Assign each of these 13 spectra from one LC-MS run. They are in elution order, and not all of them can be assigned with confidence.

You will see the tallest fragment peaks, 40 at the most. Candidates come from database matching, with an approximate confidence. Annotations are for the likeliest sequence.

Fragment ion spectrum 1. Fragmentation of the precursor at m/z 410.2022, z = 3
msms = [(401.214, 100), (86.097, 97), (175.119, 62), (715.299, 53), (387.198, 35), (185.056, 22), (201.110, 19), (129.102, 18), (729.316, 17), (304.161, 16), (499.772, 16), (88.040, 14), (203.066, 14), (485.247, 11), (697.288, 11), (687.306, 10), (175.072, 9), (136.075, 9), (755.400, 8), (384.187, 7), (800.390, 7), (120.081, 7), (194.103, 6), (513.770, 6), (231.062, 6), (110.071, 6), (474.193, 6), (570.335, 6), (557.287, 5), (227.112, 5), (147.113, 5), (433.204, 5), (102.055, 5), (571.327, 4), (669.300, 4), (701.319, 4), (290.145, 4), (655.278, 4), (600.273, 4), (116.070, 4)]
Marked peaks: 175.12 = y(1), 304.16 = y(2), 401.21 = y(3), 201.11 = y(3)++, 755.40 = y(7), 513.77 = y(9)++, 557.29 = y(10)++, 203.07 = b(2), 474.19 = b(4), 715.30 = b(7), 384.19 = y(3)-NH3, 185.06 = b(2)-H2O, 697.29 = b(7)-H2O, 88.04 = a(1), 175.07 = a(2), 687.31 = a(7), 86.10 = immonium L/I, 102.06 = immonium E
Peptide: DSDRPSGIPER
P(correct): 99%

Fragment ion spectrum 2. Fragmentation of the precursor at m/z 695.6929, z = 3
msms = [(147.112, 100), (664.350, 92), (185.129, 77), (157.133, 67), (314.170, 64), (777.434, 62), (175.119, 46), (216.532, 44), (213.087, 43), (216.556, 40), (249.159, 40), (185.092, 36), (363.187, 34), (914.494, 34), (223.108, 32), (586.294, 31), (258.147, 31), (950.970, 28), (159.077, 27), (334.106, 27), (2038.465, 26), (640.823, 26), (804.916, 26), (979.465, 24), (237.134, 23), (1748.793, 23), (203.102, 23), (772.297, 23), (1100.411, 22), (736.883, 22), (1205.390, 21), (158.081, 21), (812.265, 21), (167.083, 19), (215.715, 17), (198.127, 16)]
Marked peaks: 147.11 = y(1), 363.19 = y(3), 664.35 = y(6), 777.43 = y(7), 914.49 = y(8), 804.92 = y(14)++, 950.97 = y(16)++, 185.13 = b(2), 314.17 = b(3), 586.29 = b(10)++, 258.15 = y(2)-H2O, 157.13 = a(2)
Peptide: LAEYH(cam)AKATEHLSTLSEK
P(correct): 15%
Other candidates: LAEYHAK(cam)ATEHLSTLSEK (prob. 10%); LAEYHAKATE(cam)HLSTLSEK (prob. 10%)
The site of the modification is ambiguous.

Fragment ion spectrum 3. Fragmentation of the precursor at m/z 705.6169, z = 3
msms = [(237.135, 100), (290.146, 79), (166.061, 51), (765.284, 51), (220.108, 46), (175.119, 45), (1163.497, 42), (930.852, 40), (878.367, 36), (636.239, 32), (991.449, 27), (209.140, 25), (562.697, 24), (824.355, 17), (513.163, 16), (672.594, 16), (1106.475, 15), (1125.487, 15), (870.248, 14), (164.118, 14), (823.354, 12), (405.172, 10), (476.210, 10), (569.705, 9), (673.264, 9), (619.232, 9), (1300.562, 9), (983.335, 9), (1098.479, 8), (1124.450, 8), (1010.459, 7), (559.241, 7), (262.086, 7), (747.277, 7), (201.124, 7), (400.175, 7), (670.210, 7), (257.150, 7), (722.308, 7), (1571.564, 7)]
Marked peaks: 175.12 = y(1), 290.15 = y(2), 405.17 = y(3), 476.21 = y(4), 636.24 = y(5), 765.28 = y(6), 878.37 = y(7), 991.45 = y(8), 1106.48 = y(9), 1163.50 = y(10), 1300.56 = y(11), 672.59 = y(16)+++, 237.14 = b(2), 562.70 = b(9)++, 619.23 = b(10)++, 747.28 = y(6)-H2O, 930.85 = y(15)-H2O++, 209.14 = a(2)
Peptide: VHT(fo)EC(cam)C(cam)HGDLLEC(cam)ADDR
P(correct): 85%

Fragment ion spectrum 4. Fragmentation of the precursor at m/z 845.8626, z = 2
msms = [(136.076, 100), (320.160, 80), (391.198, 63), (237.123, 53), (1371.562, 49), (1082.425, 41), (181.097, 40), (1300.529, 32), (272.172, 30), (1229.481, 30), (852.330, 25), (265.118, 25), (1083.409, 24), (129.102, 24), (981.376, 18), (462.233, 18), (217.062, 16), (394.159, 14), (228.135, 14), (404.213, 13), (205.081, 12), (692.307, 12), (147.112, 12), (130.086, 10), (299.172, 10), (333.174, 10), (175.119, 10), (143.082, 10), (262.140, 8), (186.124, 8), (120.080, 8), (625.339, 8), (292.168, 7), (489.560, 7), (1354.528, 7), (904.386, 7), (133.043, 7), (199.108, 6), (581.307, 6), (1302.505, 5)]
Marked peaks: 147.11 = y(1), 262.14 = y(2), 333.17 = y(3), 404.21 = y(4), 692.31 = y(6), 852.33 = y(7), 981.38 = y(8), 1082.43 = y(9), 1229.48 = y(10), 1300.53 = y(11), 1371.56 = y(12), 320.16 = b(2), 391.20 = b(3), 462.23 = b(4), 129.10 = y(1)-H2O, 130.09 = y(1)-NH3, 1354.53 = y(12)-NH3, 292.17 = a(2), 143.08 = int(AA), 228.14 = int(K(fo)A), 299.17 = int(K(fo)AA), 120.08 = immonium F, 133.04 = immonium C(cam), 136.08 = immonium Y
Peptide: YK(fo)AAFTEC(cam)C(cam)QAADK
P(correct): 80%
Other candidates: (fo)-YKAAFTEC(cam)C(cam)QAADK (prob. 10%)
The site of the modification is ambiguous.

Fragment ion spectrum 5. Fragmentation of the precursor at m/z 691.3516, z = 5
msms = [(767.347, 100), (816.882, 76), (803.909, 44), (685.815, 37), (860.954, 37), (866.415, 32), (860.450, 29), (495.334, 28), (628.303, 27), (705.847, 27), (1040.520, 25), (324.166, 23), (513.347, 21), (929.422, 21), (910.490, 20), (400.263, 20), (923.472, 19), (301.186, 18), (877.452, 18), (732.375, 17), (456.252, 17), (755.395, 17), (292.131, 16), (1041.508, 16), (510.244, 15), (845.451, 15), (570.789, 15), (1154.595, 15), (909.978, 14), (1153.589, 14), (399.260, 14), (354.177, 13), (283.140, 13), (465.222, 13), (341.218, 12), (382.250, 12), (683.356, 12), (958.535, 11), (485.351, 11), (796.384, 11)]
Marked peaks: 755.40 = y(7), 456.25 = y(8)++, 324.17 = b(3), 510.24 = b(4), 929.42 = b(7), 465.22 = b(7)++, 1154.60 = b(9), 923.47 = b(16)-NH3++
Peptide: AVH(ox)WYQQKPGQDPVLVIYSDSNRPSGIPER
P(correct): 30%

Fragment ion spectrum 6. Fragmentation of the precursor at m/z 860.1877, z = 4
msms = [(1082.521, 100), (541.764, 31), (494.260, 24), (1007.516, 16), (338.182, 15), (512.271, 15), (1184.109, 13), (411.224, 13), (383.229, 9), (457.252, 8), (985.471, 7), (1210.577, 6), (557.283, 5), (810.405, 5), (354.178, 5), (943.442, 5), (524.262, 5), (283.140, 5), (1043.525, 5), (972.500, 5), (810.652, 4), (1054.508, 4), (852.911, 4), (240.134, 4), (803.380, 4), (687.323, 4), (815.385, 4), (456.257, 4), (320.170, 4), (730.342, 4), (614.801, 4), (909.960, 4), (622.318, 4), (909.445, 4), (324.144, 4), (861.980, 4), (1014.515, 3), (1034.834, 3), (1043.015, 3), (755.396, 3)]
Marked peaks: -
Peptide: no reliable match

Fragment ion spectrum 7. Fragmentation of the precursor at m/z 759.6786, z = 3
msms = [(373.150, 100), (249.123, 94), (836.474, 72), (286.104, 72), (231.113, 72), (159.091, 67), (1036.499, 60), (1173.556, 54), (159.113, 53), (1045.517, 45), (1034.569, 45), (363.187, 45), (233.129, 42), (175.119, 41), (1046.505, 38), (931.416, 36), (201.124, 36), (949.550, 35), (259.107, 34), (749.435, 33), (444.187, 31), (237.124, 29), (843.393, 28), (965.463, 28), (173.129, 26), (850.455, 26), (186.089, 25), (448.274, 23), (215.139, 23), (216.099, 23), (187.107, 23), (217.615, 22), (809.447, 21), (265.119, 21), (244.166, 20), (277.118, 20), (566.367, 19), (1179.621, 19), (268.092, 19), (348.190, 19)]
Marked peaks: 1173.56 = b(10), 931.42 = b(8)-NH3
Peptide: HERTHTGEKPYEC(cam)KQ(deam)C(cam)SK isolated at M+1
P(correct): 40%

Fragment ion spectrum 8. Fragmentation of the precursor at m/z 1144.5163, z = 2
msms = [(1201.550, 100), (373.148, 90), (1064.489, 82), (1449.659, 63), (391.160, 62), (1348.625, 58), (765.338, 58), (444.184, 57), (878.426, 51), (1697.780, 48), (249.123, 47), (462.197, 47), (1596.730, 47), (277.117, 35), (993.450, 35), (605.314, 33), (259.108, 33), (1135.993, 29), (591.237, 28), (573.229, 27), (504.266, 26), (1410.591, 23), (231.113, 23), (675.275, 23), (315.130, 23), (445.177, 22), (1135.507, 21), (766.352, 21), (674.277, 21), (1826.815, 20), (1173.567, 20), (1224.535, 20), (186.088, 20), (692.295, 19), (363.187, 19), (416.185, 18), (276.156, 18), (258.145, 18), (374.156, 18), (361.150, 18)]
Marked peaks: 276.16 = y(2), 504.27 = y(4), 605.31 = y(5), 765.34 = y(6), 878.43 = y(7), 993.45 = y(8), 1064.49 = y(9), 1201.55 = y(10), 1348.63 = y(11), 1449.66 = y(12), 1596.73 = y(13), 1697.78 = y(14), 1826.82 = y(15), 277.12 = b(2), 391.16 = b(3), 462.20 = b(4), 591.24 = b(5), 692.30 = b(6), 1224.54 = b(10), 1410.59 = b(12), 258.15 = y(2)-H2O, 374.16 = y(3)-NH3, 259.11 = b(2)-H2O, 373.15 = b(3)-H2O, 444.18 = b(4)-H2O, 445.18 = b(4)-NH3, 573.23 = b(5)-H2O, 674.28 = b(6)-H2O, 249.12 = a(2), 1135.51 = p-H2O++, 1135.99 = p-NH3++, 186.09 = int(NA), 315.13 = int(NAE)
Peptide: EFNAETFTFHADIC(cam)TLS(fo)EK
P(correct): 55%
Other candidates: EFNAETFTFHADIC(cam)T(fo)LSEK (prob. 20%)
The site of the modification is ambiguous.

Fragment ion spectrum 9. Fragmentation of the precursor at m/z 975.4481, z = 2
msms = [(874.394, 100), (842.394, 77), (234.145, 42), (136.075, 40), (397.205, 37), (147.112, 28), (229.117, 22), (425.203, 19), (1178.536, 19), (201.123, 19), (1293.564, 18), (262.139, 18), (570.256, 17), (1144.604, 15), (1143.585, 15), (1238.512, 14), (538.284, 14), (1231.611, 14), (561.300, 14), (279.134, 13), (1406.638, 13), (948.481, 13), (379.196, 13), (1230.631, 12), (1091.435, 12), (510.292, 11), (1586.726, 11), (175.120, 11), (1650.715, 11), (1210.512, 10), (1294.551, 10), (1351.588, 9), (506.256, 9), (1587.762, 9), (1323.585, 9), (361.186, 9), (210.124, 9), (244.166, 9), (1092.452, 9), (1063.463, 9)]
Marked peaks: 147.11 = y(1), 234.15 = y(2), 510.29 = y(4), 948.48 = y(8), 1178.54 = y(10), 1293.56 = y(11), 1406.64 = y(12), 1650.72 = y(14), 874.39 = y(15)++, 397.21 = b(4), 1586.73 = y(14)-CH4SO, 842.39 = y(15)-CH4SO++, 379.20 = b(4)-H2O, 201.12 = int(LD-CO), 229.12 = int(LD), 570.26 = int(PPM(ox)LD), 136.08 = immonium Y
Peptide: TTPPM(ox)LDS(fo)DGSFFLYSK
P(correct): 80%

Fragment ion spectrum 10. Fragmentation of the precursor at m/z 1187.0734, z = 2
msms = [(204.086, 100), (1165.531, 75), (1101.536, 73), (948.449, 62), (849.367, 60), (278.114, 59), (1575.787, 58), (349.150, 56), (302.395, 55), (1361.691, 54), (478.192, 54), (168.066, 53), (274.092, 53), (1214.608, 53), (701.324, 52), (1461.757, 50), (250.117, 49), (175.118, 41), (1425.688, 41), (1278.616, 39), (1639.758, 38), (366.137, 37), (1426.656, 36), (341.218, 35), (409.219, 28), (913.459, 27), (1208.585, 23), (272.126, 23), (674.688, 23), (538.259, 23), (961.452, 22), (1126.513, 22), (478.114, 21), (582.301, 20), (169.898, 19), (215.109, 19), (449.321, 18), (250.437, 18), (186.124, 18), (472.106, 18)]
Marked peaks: 175.12 = y(1), 409.22 = y(3), 538.26 = y(4), 701.32 = y(5), 1165.53 = y(9), 1278.62 = y(10), 1425.69 = y(11), 1639.76 = y(13), 278.11 = b(2), 349.15 = b(3), 478.19 = b(4), 849.37 = b(7), 948.45 = b(8), 1208.59 = b(10), 1101.54 = y(9)-CH4SO, 1361.69 = y(11)-CH4SO, 1575.79 = y(13)-CH4SO, 250.12 = a(2), 272.13 = int(AEA)
Peptide: NYAEAK(cam)DVFLGM(ox)FLYEYAR
P(correct): 35%

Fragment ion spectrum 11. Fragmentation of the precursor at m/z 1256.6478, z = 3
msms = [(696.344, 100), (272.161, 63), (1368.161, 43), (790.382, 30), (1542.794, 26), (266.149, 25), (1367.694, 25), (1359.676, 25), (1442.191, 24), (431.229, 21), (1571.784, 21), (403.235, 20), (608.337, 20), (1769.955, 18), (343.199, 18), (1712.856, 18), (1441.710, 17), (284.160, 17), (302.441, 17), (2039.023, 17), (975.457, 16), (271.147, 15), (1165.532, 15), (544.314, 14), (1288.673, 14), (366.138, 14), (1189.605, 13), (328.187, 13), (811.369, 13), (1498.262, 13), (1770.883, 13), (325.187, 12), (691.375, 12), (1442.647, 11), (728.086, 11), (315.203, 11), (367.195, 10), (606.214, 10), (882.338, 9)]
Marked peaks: -
Peptide: unassigned

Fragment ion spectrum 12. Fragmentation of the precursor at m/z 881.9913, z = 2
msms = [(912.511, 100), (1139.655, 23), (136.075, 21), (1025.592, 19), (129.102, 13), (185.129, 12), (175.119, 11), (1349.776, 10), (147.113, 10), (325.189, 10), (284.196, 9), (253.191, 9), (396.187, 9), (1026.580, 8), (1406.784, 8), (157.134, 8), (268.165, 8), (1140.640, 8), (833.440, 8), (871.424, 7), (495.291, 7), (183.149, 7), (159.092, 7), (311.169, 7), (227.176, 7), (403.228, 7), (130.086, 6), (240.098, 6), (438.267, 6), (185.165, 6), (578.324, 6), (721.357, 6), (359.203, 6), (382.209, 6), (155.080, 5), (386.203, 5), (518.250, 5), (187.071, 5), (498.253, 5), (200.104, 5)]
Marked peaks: 175.12 = y(1), 403.23 = y(3), 518.25 = y(4), 912.51 = y(8), 1025.59 = y(9), 1139.66 = y(10), 1349.78 = y(12), 1406.78 = y(13), 187.07 = b(2), 386.20 = y(3)-NH3, 396.19 = b(5)-H2O, 721.36 = b(8)-NH3, 833.44 = b(9)-H2O, 155.08 = int(GP), 157.13 = int(LA-CO), 185.13 = int(LA), 227.18 = int(LL), 268.17 = int(LGP), 382.21 = int(GPLN), 438.27 = int(PLNI)
Peptide: EGGLGPLNIPLLADVT(fo)R
P(correct): 90%

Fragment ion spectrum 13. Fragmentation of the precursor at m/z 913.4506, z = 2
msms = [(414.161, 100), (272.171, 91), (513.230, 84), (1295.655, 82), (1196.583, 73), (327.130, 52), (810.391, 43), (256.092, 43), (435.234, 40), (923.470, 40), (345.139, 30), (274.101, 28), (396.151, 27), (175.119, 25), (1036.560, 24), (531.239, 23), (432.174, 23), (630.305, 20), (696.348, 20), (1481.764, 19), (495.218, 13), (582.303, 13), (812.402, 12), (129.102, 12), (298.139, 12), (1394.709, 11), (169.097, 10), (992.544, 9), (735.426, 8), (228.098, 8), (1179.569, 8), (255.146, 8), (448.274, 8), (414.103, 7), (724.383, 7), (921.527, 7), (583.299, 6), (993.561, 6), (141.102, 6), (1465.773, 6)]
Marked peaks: 175.12 = y(1), 272.17 = y(2), 435.23 = y(3), 582.30 = y(4), 696.35 = y(5), 810.39 = y(6), 923.47 = y(7), 1036.56 = y(8), 1196.58 = y(9), 1295.66 = y(10), 1394.71 = y(11), 1481.76 = y(12), 274.10 = b(3), 345.14 = b(4), 432.17 = b(5), 531.24 = b(6), 630.31 = b(7), 255.15 = y(2)-NH3, 1179.57 = y(9)-NH3, 256.09 = b(3)-H2O, 327.13 = b(4)-H2O, 414.16 = b(5)-H2O, 513.23 = b(6)-H2O
Peptide: (fo)-SGTASVVC(cam)LLNNFYPR
P(correct): 50%
Other candidates: S(fo)GTASVVC(cam)LLNNFYPR (prob. 20%); SGT(fo)ASVVC(cam)LLNNFYPR (prob. 20%)
The site of the modification is ambiguous.

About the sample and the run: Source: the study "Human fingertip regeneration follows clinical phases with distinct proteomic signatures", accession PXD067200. Derived from Homo sapiens. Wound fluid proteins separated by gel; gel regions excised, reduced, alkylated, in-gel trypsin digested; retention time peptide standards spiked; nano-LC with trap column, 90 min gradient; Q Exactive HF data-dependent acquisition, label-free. Conditions of this sample: material: wound fluid; clinical group: fingertip amputation wound; treatment: silicone finger cap. The proteins underwent trypsin digestion. Instrument for these spectra: Q Exactive HF.